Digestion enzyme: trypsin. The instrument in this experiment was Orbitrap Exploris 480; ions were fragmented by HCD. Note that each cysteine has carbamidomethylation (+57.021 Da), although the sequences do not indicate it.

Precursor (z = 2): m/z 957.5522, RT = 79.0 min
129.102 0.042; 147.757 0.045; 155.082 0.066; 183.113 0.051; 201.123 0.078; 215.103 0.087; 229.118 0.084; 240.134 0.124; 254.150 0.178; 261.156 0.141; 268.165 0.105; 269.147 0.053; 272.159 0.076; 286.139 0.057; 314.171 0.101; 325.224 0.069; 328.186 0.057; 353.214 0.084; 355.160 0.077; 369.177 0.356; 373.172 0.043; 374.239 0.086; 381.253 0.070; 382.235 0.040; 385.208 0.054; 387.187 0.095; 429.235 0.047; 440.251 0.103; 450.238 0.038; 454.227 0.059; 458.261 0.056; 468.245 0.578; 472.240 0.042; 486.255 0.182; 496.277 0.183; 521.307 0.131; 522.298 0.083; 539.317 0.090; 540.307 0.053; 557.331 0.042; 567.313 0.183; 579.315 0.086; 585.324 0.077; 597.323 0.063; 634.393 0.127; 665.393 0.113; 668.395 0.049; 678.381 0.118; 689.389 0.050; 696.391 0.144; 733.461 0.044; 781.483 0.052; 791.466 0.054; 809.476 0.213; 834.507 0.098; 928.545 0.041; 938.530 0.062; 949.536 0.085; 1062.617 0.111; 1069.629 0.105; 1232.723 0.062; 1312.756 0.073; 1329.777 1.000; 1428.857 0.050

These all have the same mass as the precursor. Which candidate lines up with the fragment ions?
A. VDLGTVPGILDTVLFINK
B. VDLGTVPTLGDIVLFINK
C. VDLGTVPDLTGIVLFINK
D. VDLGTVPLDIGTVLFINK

VDLGTVPGILDTVLFINK, option A. b and y ions matched in the spectrum: 17 for A, 14 for B, 14 for C and 15 for D.

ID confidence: 99%
Peak identities: y12 1329.777; b5-H2O 468.245; int. PGILD 496.277; b6-H2O 567.313; b5 486.255; int. VPG 254.150; y2 261.156; y4 521.307; y5 634.393; y12(2+) 665.393; y9 1062.617; int. PGI 268.165; y7 834.507; int. DLGT 387.187; b2 215.103; y3 374.239; y8 949.536; int. DL 229.118; int. TV 201.123; b6 585.324; int. LGT 272.159; y12-NH3 1312.756; int. PGIL 381.253; int. PG 155.082; int. PGILDT 597.323; y11 1232.723; b3 328.186; int. DLG 286.139; a5 458.261; b4 385.208; int. TV-H2O 183.113; y13 1428.857; int. LDTV 429.235; y6 733.461; a6 557.331; y1-H2O 129.102